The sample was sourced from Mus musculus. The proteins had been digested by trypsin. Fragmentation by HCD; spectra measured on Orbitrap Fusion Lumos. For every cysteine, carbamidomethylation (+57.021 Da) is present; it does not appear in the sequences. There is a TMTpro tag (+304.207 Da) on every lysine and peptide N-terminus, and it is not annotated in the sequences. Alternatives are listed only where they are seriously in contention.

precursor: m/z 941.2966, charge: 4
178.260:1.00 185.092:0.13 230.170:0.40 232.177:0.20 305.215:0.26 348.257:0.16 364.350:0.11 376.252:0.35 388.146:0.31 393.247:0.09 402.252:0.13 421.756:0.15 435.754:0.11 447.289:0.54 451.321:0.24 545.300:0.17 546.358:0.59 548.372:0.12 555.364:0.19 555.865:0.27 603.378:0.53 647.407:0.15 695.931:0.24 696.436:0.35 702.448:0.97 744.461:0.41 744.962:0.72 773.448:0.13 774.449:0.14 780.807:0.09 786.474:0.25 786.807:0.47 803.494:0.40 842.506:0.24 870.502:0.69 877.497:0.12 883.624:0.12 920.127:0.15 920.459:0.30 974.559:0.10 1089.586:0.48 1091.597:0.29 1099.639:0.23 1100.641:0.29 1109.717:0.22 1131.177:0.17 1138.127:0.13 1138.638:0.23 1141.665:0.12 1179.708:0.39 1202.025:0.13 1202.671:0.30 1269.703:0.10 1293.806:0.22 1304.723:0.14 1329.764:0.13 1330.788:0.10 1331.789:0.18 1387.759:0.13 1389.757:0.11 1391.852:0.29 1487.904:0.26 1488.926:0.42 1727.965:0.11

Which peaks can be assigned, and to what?
y1 +K	451.321
y2 +K	883.624
y4 +PE	1109.717
y4(2+)	555.364
y6 +PS	1293.806
y6(2+)	647.407
y7(2+) +P	695.931
y8 +P	1487.904
y8(2+)	744.461
y12(2+)	1131.177
y13(2+) +P	1179.708
y13(3+)	786.807
b1 +A	376.252
b2 +A	447.289
b3 +V	546.358
b4 +G	603.378
b5 +V	702.448
b6 +T	803.494
b8 +GN	974.559
b9 +D	1089.586
b10 +I	1202.671
b17(2+)	1138.127
b7-18	842.506
a1	348.257
PS internal	185.092
TGND internal	388.146
tag ion	305.215
y7(2+)+i	696.436
y8(2+)+i	744.962
b17(2+)+i	1138.638

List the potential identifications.
AAVGVTGNDITTPPN(deam)KEPPPSPEKK
How sure: highly likely, 85%
Other possibilities: AAVGVTGNDITTPPNKEPPPSPEKK picked at isotope +1, less likely, 5%
Either deamidation, or the instrument picked a heavier isotope.